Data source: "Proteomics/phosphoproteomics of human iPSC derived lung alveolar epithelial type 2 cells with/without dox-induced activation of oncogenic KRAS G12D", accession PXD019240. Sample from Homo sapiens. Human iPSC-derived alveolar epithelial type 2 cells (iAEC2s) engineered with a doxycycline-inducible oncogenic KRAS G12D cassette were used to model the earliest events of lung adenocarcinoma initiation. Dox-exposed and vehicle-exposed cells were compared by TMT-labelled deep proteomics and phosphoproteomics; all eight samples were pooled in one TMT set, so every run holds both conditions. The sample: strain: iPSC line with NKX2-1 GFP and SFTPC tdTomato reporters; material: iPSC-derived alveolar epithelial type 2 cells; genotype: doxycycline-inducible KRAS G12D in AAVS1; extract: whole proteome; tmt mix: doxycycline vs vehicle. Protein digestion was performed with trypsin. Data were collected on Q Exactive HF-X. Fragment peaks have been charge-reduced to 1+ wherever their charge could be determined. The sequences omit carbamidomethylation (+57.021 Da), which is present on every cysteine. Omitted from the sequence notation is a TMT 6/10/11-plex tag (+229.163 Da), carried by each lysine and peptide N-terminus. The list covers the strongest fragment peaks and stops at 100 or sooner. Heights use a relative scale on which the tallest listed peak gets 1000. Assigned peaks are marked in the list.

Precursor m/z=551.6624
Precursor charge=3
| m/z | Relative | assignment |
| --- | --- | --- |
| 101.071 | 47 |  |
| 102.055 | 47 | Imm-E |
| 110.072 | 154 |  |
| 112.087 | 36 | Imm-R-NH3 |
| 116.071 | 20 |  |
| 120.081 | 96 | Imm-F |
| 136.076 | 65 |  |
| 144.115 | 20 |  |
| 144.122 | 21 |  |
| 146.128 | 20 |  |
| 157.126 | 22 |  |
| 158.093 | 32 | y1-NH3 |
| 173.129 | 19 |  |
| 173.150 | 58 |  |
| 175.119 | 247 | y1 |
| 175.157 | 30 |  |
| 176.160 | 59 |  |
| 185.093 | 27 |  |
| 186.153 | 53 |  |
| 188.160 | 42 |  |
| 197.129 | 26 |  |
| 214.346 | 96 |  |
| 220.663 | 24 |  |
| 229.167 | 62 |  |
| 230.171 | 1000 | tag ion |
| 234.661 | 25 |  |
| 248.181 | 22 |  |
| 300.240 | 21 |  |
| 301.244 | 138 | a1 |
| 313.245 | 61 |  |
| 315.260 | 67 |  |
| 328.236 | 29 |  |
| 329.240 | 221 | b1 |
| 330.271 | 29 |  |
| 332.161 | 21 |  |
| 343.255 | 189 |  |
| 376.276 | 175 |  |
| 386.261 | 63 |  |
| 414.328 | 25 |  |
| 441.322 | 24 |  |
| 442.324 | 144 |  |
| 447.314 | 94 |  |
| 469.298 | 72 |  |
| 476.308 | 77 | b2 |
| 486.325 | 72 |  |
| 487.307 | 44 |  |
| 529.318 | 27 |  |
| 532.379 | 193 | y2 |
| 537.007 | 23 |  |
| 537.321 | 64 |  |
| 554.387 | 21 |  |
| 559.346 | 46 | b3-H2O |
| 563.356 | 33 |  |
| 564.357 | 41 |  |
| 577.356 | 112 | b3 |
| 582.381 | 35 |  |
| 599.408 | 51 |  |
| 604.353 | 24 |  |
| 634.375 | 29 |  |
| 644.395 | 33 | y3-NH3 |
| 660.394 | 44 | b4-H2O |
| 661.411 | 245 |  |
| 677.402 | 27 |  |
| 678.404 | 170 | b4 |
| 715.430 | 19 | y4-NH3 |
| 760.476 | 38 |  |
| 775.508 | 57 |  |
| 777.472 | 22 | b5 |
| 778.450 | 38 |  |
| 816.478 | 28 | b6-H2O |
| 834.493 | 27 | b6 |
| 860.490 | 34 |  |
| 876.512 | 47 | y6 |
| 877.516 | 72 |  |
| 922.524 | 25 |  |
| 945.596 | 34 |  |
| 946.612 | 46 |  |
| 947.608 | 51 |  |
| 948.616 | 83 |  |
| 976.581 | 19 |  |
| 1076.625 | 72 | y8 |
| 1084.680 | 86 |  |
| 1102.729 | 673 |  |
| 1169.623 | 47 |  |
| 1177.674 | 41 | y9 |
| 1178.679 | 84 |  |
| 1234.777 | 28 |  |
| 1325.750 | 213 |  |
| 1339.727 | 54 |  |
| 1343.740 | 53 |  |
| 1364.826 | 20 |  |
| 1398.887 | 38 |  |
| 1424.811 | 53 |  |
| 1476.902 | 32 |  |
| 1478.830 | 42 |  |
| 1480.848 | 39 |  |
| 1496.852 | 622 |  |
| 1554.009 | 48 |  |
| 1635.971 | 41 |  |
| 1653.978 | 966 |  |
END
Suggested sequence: VFTTVGSAEKR
Reliability: 99%
Calculated monoisotopic mass: 1651.9663 Da; Precursor mass error: -0.6 ppm; Backbone bonds with an ion: 8 of 10; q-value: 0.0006; Precursor neutral mass: 1651.965 Da